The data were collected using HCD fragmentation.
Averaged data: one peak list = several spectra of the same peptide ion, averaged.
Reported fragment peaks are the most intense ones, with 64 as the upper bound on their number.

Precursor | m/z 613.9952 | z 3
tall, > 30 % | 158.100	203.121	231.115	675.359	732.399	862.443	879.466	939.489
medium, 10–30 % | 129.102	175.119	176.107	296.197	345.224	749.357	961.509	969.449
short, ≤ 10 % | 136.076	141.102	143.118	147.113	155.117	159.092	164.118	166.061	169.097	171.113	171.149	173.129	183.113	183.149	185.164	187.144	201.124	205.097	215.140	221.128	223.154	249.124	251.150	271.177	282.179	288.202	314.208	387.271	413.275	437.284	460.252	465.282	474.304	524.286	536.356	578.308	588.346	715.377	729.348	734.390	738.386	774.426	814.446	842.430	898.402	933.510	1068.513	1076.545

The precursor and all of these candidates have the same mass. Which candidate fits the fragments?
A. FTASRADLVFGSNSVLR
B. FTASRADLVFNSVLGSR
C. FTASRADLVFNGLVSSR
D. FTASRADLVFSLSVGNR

A; FTASRADLVFGSNSVLR. Matches (b and y ions) = 11 for A, 7 for B, 7 for C and 7 for D.

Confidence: 0.99
Assigned peaks: 732.399: y(7), 879.466: y(8), 862.443: b(8), 231.115: b(2)-H2O, 961.509: b(9), 749.357: b(7), 175.119: y(1), 933.510: a(9), 588.346: y(5), 221.128: a(2), 715.377: y(7)-NH3, 474.304: y(4), 205.097: int FG, 288.202: y(2), 271.177: y(2)-NH3, 249.124: b(2), 387.271: y(3)